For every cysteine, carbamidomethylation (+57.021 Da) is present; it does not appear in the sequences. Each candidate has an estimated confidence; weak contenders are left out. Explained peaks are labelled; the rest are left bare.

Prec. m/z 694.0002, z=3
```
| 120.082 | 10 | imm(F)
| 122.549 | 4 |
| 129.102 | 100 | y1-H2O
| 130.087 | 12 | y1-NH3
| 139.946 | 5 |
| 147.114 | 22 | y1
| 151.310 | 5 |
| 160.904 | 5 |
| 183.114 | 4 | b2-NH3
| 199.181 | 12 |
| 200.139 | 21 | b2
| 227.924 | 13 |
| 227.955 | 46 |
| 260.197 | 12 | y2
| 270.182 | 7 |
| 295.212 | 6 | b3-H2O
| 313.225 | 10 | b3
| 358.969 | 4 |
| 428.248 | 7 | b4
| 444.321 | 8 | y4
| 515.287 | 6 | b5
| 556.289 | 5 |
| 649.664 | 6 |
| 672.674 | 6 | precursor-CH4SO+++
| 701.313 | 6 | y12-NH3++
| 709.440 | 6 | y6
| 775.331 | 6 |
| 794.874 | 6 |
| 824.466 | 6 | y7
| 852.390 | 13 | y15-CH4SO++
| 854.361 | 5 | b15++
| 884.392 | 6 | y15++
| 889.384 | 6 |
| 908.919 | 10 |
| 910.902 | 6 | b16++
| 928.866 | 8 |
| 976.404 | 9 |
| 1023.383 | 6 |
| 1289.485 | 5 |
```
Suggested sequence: AKLDSFQDM(+15.99)GM(+15.99)DHQALLK
Reliability: confident
Mods: oxidation on M9 and oxidation on M11
Calculated mass: 2078.9765 Da
Precursor error: +1.1 ppm
Backbone bonds with an ion: 10 of 17
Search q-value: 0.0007
Protein: Nucleobindin-2 (Nucb2, G5B0I6)
Protein positions: 120-137
Organism: Heterocephalus glaber

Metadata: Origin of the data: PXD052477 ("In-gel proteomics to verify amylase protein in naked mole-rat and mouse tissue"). The study's record names Mus musculus and Heterocephalus glaber. Recorded for this sample: extract: in-gel tryptic digest. Enzymatic digestion was performed using trypsin. Instrument used: Orbitrap Exploris 480. Fragmentation used: HCD.